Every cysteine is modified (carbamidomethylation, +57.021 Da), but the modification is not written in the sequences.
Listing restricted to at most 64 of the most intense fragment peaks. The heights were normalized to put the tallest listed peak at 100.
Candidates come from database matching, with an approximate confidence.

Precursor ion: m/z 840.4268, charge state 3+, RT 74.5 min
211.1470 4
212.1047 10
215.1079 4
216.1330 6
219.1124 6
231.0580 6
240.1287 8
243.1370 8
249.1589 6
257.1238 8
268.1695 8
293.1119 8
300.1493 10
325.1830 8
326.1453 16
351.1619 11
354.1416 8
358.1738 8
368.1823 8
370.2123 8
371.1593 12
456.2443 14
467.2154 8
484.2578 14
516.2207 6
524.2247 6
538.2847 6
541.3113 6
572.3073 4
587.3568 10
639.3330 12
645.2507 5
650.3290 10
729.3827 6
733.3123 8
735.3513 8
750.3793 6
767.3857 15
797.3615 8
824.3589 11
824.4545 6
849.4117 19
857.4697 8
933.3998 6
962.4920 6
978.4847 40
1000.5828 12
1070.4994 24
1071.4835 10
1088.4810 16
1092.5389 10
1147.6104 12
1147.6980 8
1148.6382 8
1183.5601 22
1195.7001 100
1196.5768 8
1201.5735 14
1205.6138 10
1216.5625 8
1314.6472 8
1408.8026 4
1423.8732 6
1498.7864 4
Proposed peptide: DDELTHLYTLILNPNQTYEVK - probable
Monoisotopic mass: 2518.2591 Da
Precursor error: -0.2 ppm
Explained intensity: 28%
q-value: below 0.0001
Precursor neutral mass: 2518.259 Da
Labelled peaks: b_2 231.0580, LNP internal 325.1830, NPN internal 326.1453, y_4 538.2847, y_5 639.3330, PNQTYE internal 733.3123, y_6-NH3 750.3793, y_6 767.3857, y_8 978.4847, b_9 1088.4810, y_9 1092.5389, b_10-H2O 1183.5601, b_10 1201.5735, y_10 1205.6138, b_11 1314.6472

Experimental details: Taxon: Oncorhynchus mykiss. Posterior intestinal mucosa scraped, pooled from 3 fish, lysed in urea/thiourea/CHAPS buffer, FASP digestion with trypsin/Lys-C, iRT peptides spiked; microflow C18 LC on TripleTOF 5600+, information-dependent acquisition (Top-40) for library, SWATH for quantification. Conditions of this sample: material: posterior intestinal mucosa; treatment: Yersinia ruckeri biotype 1 (CSF007-82) bath exposure; time: 3 days post exposure; extract: FASP tryptic digest. Peptides were generated by digestion with trypsin. Mass spectrometer used: TripleTOF 5600.